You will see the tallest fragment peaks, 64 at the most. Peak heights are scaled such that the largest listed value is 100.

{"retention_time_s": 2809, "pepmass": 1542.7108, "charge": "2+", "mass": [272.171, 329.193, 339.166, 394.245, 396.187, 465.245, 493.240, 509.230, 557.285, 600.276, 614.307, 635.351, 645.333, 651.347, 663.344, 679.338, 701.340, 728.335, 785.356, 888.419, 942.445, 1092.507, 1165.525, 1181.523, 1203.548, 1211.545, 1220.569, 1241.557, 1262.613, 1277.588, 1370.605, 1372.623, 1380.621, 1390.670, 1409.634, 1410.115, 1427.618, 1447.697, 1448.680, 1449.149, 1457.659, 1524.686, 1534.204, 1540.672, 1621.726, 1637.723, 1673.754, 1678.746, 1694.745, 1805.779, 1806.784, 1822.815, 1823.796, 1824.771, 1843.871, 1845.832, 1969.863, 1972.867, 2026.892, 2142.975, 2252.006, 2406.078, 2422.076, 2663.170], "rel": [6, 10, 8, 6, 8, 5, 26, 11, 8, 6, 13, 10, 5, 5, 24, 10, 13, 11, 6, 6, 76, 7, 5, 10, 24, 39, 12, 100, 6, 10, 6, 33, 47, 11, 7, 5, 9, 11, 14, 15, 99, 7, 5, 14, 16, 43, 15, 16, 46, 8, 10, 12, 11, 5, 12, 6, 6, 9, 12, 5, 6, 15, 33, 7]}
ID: GLPGPP(+15.99)GAP(+15.99)GPQGFQGPP(+15.99)GEP(+15.99)GEP(+15.99)GASGPMGPR (confidence 55%); alternatively GLP(+15.99)GPPGAP(+15.99)GPQGFQGPP(+15.99)GEP(+15.99)GEP(+15.99)GASGPMGPR (confidence 15%)
Positional isomers that this scan does not fully resolve.
Assignments for the first candidate: {"y_2": 272.171, "y_3": 329.193, "int. PP(+15.99)GA": 339.166, "int. P(+15.99)GPQ": 396.187, "int. PGPP(+15.99)GA": 493.240, "y_5": 557.285, "int. P(+15.99)GPQGF": 600.276, "y_6": 614.307, "a_8": 635.351, "b_8-H2O": 645.333, "b_8": 663.344, "y_7": 701.340, "y_10": 942.445, "y_25++": 1211.545, "y_13": 1241.557, "b_14": 1262.613, "y_14": 1370.605, "y_29++": 1380.621, "b_15": 1390.670, "y_15": 1427.618, "b_16": 1447.697, "y_31-NH3++": 1449.149, "y_31++": 1457.659, "parent-NH3++": 1534.204, "y_16": 1540.672, "y_17": 1637.723, "y_18": 1694.745, "y_19-NH3": 1805.779, "y_19-NH3 13C": 1806.784, "y_19": 1822.815, "b_20": 1843.871, "y_20": 1969.863, "y_21": 2026.892, "b_23": 2142.975, "y_23": 2252.006, "y_25": 2422.076, "y_28": 2663.170}

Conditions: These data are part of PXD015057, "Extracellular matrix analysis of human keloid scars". The origin of the sample is Homo sapiens. Experimental condition: material: dermis (de-epithelialized skin); extract: 4 M guanidine hydrochloride (integral ECM fraction). Protein cleavage by trypsin. Acquisition instrument: Q Exactive.